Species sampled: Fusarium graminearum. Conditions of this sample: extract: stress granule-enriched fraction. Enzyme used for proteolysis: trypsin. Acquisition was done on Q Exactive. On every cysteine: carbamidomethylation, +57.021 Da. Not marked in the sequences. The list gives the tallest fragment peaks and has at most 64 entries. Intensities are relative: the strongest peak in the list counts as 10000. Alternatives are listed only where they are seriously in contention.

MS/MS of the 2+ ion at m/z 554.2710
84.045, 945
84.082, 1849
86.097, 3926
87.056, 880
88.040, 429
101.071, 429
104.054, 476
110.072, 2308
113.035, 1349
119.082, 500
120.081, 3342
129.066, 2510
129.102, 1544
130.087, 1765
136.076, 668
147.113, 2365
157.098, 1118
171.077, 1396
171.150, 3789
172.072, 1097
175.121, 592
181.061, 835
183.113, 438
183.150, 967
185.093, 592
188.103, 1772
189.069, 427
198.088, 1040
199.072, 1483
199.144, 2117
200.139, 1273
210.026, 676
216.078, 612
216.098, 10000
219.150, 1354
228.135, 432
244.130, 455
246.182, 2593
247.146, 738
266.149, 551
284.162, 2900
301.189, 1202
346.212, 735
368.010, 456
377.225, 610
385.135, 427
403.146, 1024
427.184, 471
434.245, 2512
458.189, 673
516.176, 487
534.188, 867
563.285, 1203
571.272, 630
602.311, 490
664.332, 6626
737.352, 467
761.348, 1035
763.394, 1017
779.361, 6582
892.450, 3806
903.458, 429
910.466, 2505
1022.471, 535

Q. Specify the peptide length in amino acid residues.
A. Residues: 10.

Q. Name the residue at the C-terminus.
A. K, that is, lysine.

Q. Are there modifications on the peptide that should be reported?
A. No, there is none to report.

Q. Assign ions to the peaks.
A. 84.045 E-H2O immonium, 84.082 K-NH3 immonium, 86.097 L/I immonium, 87.056 N immonium, 88.040 D immonium, 104.054 M immonium, 129.102 y1-H2O+, 130.087 y1-NH3+, 147.113 y1+, 188.103 a2+, 189.069 int GM, 198.088 b2-H2O+, 199.072 b2-NH3+, 200.139 int NI-CO, 216.098 b2+, 228.135 int NI, 246.182 y2+, 301.189 a3+, 377.225 y3+, 403.146 int DTEG, 427.184 b4-NH3+, 434.245 y4+, 563.285 y5+, 664.332 y6+, 761.348 y7-H2O+, 779.361 y7+, 892.450 y8+

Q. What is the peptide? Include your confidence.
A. {"TNIDTEGMVK": 0.99}

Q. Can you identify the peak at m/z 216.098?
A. m/z 216.098, ion b2+, the first 2 residues (TN), charge 1+.

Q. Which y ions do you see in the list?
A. y1, y2, y3, y4, y5, y6, y7 and y8.